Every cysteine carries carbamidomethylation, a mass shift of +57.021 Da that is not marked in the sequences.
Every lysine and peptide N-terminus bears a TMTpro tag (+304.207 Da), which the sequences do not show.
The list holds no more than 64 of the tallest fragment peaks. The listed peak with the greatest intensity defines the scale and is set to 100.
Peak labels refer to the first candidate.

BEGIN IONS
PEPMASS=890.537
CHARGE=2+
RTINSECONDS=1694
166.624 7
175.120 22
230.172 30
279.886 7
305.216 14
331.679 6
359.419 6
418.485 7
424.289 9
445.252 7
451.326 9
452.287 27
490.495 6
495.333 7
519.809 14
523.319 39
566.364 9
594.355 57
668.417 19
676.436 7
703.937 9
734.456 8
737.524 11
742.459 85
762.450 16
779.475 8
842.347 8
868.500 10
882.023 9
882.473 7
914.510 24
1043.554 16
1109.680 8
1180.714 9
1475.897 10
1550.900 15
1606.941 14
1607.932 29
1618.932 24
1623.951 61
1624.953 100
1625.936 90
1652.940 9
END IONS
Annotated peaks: 175.120 (y1), 445.252 (y4), 742.459 (y7), 914.510 (y9), 1043.554 (y10), 737.524 (b1), 668.417 (b7^2+), 703.937 (b8^2+), 882.023 (precursor-NH3^2+), 305.216 (whole tag)
Shortlist:
1) KEGDLLAAQAR	near certain
Elemental formula: C65[13C]14H136N18[15N]4O23; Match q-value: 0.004; From protein: Prelamin-A/C (Lmna, P48678); Protein positions: 123-133; Protein's organism: Mus musculus; Observed mass: 1779.059 Da

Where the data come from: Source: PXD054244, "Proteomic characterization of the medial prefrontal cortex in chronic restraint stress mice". The sample was obtained from Mus musculus. Sample details: material: medial prefrontal cortex. Protease used: trypsin. The spectra were recorded on Orbitrap Fusion Lumos.